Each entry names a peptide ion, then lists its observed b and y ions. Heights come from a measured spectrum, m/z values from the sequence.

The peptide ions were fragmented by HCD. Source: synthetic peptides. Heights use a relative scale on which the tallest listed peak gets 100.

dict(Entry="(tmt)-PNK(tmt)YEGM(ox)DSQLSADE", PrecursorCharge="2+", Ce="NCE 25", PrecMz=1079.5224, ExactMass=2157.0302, mzs=np.array([263.087,334.124,421.157,441.266,534.241,647.847,662.299,705.360,748.876,749.331,798.524,812.906,869.448,912.964,948.482,961.587,1005.996,1068.415,1090.630,1409.714,1496.746]), intensities=np.array([2,1,2,2,4,3,2,48,4,12,2,33,75,37,35,4,100,6,12,5,2]), annotation=["y2","y3","y4","b2","y5","b7²⁺","y6","b8²⁺","b9²⁺","y7","b3","b10²⁺","b11²⁺","b12²⁺","b13²⁺","b4","b14²⁺","y10","b5","b8","b9"])

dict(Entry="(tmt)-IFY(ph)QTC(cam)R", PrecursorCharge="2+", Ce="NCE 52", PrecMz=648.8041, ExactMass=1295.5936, mzs=np.array([175.119,335.150,343.254,436.197,490.323,564.256,733.352,807.286,861.411]), intensities=np.array([75,23,100,10,70,3,9,2,2]), annotation=["y1","y2","b1","y3","b2","y4","b3","y5","b4"])

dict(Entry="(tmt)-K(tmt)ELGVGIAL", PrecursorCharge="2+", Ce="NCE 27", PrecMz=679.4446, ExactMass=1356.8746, mzs=np.array([203.139,373.245,443.792,493.326,521.837,578.379,587.428,613.897,716.471,829.555,985.645,1042.666]), intensities=np.array([6,1,3,19,28,100,1,86,1,1,1,1]), annotation=["y2","y4","b4²⁺","b5²⁺","b6²⁺","b7²⁺","b1","b8²⁺","b2","b3","b5","b6"])

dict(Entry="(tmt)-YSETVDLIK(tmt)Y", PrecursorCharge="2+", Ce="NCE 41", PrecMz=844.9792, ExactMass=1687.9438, mzs=np.array([393.234,480.266,539.339,609.308,652.423,710.356,754.442,765.507,809.424,924.451,979.603,1037.535,1080.650,1150.619,1209.693,1296.725]), intensities=np.array([21,12,32,30,12,28,4,20,11,100,3,26,3,10,2,5]), annotation=["b1","b2","y2","b3","y3","b4","b9²⁺","y4","b5","b6","y6","b7","y7","b8","y8","y9"])

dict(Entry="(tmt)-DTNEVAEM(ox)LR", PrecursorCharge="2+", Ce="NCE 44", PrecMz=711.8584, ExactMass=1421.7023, mzs=np.array([175.119,288.203,345.197,446.245,560.288,689.330,788.399,859.436,988.478]), intensities=np.array([83,25,45,16,38,100,35,23,10]), annotation=["y1","y2","b1","b2","b3","b4","b5","b6","b7"])

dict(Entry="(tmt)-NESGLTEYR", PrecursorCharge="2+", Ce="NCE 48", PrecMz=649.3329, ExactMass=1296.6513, mzs=np.array([175.119,338.182,341.182,344.213,467.225,473.256,560.288,568.273,617.309,730.393,738.378,825.410,831.441,960.484]), intensities=np.array([100,100,14,39,6,35,33,4,86,34,6,13,7,4]), annotation=["y1","y2","y5²⁺","b1","y3","b2","b3","y4","b4","b5","y6","y7","b6","b7"])

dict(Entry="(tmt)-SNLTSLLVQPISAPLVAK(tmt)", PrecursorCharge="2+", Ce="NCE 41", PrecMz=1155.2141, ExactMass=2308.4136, mzs=np.array([317.202,376.276,431.245,447.313,544.329,546.381,645.377,659.465,732.409,756.518,845.493,914.587,958.577,1027.671,1057.646,1124.724,1185.704]), intensities=np.array([21,56,54,61,40,35,52,3,100,75,89,16,70,2,27,16,14]), annotation=["b1","y1","b2","y2","b3","y3","b4","y4","b5","y5","b6","y7","b7","y8","b8","y9","b9"])

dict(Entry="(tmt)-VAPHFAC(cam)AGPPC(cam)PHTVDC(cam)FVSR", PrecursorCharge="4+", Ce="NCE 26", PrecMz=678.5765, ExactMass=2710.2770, mzs=np.array([175.119,317.697,391.232,400.276,426.750,497.328,506.765,508.288,542.284,570.795,576.948,609.290,610.631,619.321,634.387,668.318,693.306,747.863,783.345,786.358,814.869,850.388,882.414,930.403,965.922,983.461,1039.456,1217.573]), intensities=np.array([6,100,70,10,67,13,34,5,34,52,18,23,15,4,40,19,12,18,8,42,63,33,15,52,50,15,13,5]), annotation=["y1","b4²⁺","b5²⁺","b2","b6²⁺","b3","b7²⁺","y4","b8²⁺","b9²⁺","b14³⁺","y10²⁺","b15³⁺","b10²⁺","b4","y5","y18³⁺","b12²⁺","y6","y13²⁺","y14²⁺","y15²⁺","y7","y16²⁺","y17²⁺","y8","y18²⁺","y10"])

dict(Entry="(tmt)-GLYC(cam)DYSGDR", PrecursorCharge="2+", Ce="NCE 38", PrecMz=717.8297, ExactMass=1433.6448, mzs=np.array([175.119,287.192,290.146,347.167,400.276,434.199,563.339,597.263,712.290,723.370,838.397,872.320,1001.460,1035.384,1088.492,1145.513,1148.468,1260.540]), intensities=np.array([100,31,3,6,37,7,24,85,6,9,64,6,6,9,4,2,3,11]), annotation=["y1","b1","y2","y3","b2","y4","b3","y5","y6","b4","b5","y7","b6","y8","b7","b8","y9","b9"])

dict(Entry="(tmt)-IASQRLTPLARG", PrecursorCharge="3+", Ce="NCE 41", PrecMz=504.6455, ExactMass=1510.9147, mzs=np.array([232.140,257.161,303.178,343.254,393.245,414.291,416.262,449.787,500.311,501.323,506.307,513.314,549.823,585.341,605.379,614.362,629.382,640.898,727.446,883.547,1096.668]), intensities=np.array([8,11,12,29,24,49,14,5,36,49,3,100,4,10,18,38,21,8,40,3,6]), annotation=["y2","y5²⁺","y3","b1","b5²⁺","b2","y4","b6²⁺","b7²⁺","b3","y9²⁺","y5","y10²⁺","y11²⁺","b9²⁺","y6","b4","b10²⁺","y7","y8","b8"])

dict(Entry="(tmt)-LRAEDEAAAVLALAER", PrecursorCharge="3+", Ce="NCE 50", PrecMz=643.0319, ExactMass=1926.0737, mzs=np.array([175.119,250.181,285.700,304.162,343.254,350.221,375.199,407.735,472.256,488.283,499.355,507.775,543.293,559.320,570.393,578.812,628.346,672.404,699.435,771.472,814.462,842.509,913.547,943.505,1014.542,1085.579,1113.626,1156.616,1255.684]), intensities=np.array([70,15,3,7,16,20,12,100,52,13,6,41,53,27,2,36,4,23,8,8,42,8,5,20,14,16,4,16,3]), annotation=["y1","b2²⁺","b3²⁺","y2","b1","b4²⁺","y3","b5²⁺","b6²⁺","y4","b2","b7²⁺","b8²⁺","y5","b3","b9²⁺","b10²⁺","y6","b4","y7","b5","y8","y9","b6","b7","b8","y11","b9","b10"])

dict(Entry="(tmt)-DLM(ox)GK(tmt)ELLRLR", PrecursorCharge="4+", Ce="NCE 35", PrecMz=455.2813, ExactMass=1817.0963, mzs=np.array([175.119,222.656,279.198,288.203,335.740,345.197,386.262,400.261,405.270,444.304,454.281,458.281,491.976,510.302,510.974,548.669,557.388,574.823,607.401,670.472]), intensities=np.array([45,2,7,15,100,43,6,12,24,3,1,42,11,10,7,8,3,14,3,1]), annotation=["y1","y3²⁺","y4²⁺","y2","y5²⁺","b1","y7³⁺","y6²⁺","y8³⁺","y3","y9³⁺","b2","y10³⁺","b5²⁺","b9³⁺","b10³⁺","y4","b6²⁺","y8²⁺","y5"])

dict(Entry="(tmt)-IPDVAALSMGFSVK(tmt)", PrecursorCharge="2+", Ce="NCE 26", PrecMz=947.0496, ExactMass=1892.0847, mzs=np.array([343.254,376.276,555.334,654.402,766.466,775.926,909.561,984.539,1168.660,1239.697,1338.765,1550.845]), intensities=np.array([100,27,36,9,9,27,9,18,9,9,27,82]), annotation=["b1","y1","b3","b4","y5","y13²⁺","b7","y7","y9","y10","y11","y13"])